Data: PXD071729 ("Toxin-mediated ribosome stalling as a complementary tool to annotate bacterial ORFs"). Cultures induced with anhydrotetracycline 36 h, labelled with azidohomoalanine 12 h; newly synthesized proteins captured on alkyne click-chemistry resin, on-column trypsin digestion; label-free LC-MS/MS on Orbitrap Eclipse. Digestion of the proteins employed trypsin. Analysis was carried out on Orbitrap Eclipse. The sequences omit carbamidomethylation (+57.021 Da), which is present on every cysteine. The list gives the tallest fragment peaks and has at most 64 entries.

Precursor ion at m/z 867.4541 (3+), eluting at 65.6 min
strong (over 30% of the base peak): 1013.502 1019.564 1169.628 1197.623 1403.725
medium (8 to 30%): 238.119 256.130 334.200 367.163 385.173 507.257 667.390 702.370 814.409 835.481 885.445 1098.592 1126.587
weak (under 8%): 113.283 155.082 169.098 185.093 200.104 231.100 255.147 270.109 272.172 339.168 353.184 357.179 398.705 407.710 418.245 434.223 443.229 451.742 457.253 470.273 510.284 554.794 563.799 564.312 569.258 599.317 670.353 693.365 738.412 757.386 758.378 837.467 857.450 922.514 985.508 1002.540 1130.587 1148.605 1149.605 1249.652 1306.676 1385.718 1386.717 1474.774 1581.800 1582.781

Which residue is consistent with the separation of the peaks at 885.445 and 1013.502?
The spacing comes out at 128.057. That corresponds to glutamine (Q), residue mass 128.059.

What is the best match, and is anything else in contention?
#1 LRAEEASGAQLAPGTEPSPAPLGQPR [0.99]

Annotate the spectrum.
272.172 → y2+
457.253 → y4+
667.390 → y6+
334.200 → y6++
835.481 → y8+
418.245 → y8++
922.514 → y9+
1019.564 → y10+
510.284 → y10++
1148.605 → y11+
1249.652 → y12+
1306.676 → y13+
1403.725 → y14+
702.370 → y14++
1474.774 → y15+
470.273 → b4+
599.317 → b5+
670.353 → b6+
757.386 → b7+
814.409 → b8+
407.710 → b8++
885.445 → b9+
443.229 → b9++
1013.502 → b10+
507.257 → b10++
1126.587 → b11+
563.799 → b11++
1197.623 → b12+
1581.800 → b16+
255.147 → y2-NH3+
1002.540 → y10-NH3+
1130.587 → y11-H2O+
1385.718 → y14-H2O+
1386.717 → y14-NH3+
693.365 → y14-H2O++
398.705 → b8-H2O++
434.223 → b9-H2O++
554.794 → b11-H2O++
857.450 → a9+
985.508 → a10+
1098.592 → a11+
1169.628 → a12+
155.082 → internal PG
169.098 → internal AP
185.093 → internal PS
200.104 → internal AQ
231.100 → internal TE
238.119 → internal PGT-H2O
256.130 → internal PGT
353.184 → internal PSPA
385.173 → internal PGTE
564.312 → internal PAPLGQ
569.258 → internal PGTEPS
1149.605 → y11+ isotope